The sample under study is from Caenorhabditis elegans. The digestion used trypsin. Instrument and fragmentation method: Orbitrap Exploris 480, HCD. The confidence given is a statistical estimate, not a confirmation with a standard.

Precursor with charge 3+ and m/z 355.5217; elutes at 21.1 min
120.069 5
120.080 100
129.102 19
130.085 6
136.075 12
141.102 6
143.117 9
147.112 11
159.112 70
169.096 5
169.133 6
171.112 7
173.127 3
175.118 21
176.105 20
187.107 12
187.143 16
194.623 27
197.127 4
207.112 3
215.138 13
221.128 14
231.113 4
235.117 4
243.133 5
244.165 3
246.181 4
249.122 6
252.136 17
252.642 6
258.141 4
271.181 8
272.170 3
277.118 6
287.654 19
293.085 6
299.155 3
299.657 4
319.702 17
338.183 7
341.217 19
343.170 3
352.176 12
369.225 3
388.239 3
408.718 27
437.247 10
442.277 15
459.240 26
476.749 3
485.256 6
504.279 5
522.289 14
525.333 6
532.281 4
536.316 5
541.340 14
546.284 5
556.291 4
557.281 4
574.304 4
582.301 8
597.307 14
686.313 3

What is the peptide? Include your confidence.
FTLEAN[+0.9840]GRR (confidence 98%)

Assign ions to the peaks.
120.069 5 n/a
120.080 100 imm(F)
129.102 19 n/a
130.085 6 n/a
136.075 12 n/a
141.102 6 n/a
143.117 9 n/a
147.112 11 n/a
159.112 70 n/a
169.096 5 n/a
169.133 6 n/a
171.112 7 n/a
173.127 3 n/a
175.118 21 y1
176.105 20 n/a
187.107 12 n/a
187.143 16 n/a
194.623 27 y3++
197.127 4 n/a
207.112 3 n/a
215.138 13 n/a
221.128 14 a2
231.113 4 b2-H2O
235.117 4 n/a
243.133 5 n/a
244.165 3 n/a
246.181 4 n/a
249.122 6 b2
252.136 17 y4++
252.642 6 n/a
258.141 4 n/a
271.181 8 n/a
272.170 3 n/a
277.118 6 n/a
287.654 19 y5++
293.085 6 n/a
299.155 3 n/a
299.657 4 n/a
319.702 17 n/a
338.183 7 n/a
341.217 19 n/a
343.170 3 y6-H2O++
352.176 12 y6++
369.225 3 n/a
388.239 3 y3
408.718 27 y7++
437.247 10 n/a
442.277 15 n/a
459.240 26 y8++
476.749 3 n/a
485.256 6 y4-H2O
504.279 5 n/a
522.289 14 n/a
525.333 6 n/a
532.281 4 n/a
536.316 5 n/a
541.340 14 n/a
546.284 5 n/a
556.291 4 n/a
557.281 4 y5-NH3
574.304 4 y5
582.301 8 n/a
597.307 14 n/a
686.313 3 y6-NH3

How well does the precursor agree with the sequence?
By calculation the m/z is 355.5210, which means an error of +2.1 ppm.